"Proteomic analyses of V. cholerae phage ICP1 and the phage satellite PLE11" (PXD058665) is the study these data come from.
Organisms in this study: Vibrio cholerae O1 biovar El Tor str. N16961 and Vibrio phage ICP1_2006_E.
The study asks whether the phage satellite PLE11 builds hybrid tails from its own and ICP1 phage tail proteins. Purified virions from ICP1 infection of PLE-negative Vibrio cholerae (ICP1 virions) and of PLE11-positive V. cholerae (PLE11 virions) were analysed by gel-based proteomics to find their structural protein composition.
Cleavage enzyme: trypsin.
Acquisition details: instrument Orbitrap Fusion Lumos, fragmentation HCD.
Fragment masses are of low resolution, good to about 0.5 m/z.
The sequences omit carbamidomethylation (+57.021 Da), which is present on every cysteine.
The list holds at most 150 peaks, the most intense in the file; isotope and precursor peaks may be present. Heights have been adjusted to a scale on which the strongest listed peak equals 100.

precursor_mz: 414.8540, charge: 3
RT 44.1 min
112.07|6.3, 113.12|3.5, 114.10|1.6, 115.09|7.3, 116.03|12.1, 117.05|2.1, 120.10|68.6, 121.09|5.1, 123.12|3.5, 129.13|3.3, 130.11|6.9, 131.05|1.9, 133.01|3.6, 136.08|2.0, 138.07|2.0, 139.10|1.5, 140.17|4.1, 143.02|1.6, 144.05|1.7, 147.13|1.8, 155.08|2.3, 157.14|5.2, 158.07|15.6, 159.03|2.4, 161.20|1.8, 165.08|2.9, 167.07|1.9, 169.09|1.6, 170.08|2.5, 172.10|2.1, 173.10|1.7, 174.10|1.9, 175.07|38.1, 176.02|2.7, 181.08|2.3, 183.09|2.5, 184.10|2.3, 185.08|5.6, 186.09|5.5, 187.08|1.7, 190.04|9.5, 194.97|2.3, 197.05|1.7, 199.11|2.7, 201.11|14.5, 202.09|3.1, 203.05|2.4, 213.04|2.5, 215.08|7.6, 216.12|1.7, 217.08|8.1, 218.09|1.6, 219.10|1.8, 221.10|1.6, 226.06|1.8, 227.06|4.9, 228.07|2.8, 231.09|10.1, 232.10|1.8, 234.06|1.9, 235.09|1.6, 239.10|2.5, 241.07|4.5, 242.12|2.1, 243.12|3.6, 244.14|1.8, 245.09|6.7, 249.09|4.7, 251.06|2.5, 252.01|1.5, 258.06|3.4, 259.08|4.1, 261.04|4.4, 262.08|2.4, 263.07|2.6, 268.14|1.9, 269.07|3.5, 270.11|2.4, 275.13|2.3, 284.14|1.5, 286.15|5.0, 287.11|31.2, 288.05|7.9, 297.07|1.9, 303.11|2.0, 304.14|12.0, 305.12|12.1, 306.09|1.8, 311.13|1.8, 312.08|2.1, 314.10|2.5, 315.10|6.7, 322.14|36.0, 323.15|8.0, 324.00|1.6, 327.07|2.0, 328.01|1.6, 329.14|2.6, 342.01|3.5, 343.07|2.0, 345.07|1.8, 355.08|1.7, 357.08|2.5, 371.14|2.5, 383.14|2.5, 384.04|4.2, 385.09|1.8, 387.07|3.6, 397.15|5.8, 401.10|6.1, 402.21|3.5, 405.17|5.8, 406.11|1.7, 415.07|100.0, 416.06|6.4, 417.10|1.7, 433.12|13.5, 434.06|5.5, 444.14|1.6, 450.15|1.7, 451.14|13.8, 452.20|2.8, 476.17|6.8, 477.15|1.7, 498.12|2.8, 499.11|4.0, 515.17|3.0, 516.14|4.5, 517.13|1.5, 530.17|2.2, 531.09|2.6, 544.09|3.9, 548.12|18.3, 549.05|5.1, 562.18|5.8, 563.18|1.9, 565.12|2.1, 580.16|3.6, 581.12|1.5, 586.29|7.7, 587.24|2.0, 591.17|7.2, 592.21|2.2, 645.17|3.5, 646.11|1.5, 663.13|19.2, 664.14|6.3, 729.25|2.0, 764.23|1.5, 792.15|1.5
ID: FREDDEEFR
Confidence: 99%
Theoretical neutral mass: 1241.5313 Da
Bond coverage: 5 of 8
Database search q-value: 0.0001
Neutral mass: 1241.540 Da
Fragment annotation: 120.10 F immonium | 175.07 y(1) | 322.14 y(2) | 287.11 b(2)-NH3 | 663.13 b(5) | 548.12 b(4) or y(8)^2 | 451.14 y(3) | 433.12 b(3) | 305.12 y(2)-NH3 | 304.14 b(2) or y(2)-H2O | 217.08 b(3)^2 | 664.14 b(5) M+1 | 562.18 y(4)-H2O | 405.17 a(3) | 434.06 b(3) M+1 | 580.16 y(4) | 452.20 y(3) M+1 | 563.18 y(4)-H2O M+1 | 581.12 y(4) M+1